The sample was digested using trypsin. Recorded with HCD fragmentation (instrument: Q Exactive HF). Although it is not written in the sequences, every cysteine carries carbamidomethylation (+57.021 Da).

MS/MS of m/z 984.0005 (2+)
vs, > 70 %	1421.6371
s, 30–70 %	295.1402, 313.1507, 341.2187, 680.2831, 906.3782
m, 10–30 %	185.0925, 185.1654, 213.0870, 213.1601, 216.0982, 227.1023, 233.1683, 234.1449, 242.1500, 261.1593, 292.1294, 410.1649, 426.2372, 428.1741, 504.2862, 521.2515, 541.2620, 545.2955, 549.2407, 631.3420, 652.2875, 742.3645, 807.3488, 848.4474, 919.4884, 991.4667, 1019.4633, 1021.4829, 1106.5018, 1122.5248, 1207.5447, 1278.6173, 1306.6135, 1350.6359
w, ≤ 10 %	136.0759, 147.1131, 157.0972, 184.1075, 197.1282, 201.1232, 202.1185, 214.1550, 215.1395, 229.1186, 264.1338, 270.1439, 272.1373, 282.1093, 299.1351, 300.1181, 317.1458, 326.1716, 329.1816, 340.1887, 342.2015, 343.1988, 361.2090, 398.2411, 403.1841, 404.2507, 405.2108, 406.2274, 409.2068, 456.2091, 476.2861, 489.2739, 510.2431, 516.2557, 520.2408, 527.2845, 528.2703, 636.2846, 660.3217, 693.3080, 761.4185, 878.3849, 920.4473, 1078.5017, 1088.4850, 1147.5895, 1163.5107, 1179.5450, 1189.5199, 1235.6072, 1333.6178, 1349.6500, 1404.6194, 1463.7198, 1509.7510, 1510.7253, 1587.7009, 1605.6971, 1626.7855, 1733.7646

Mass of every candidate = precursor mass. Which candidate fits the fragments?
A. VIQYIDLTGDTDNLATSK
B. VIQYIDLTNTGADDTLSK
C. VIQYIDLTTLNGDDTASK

Answer C: VIQYIDLTTLNGDDTASK.

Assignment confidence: 99%
Fragment matches: 341.2187 b3, 1350.6359 y13, 185.1654 a2, 521.2515 y5, 1021.4829 y10, 1122.5248 y11, 213.1601 b2, 807.3488 y8, 504.2862 b4, 234.1449 y2, 693.3080 y7, 920.4473 y9, 1463.7198 y14, 406.2274 y4, 1235.6072 y12, 136.0759 immonium Y, 147.1131 y1, 1626.7855 y15, 476.2861 a4, 1333.6178 y13-NH3, 636.2846 y6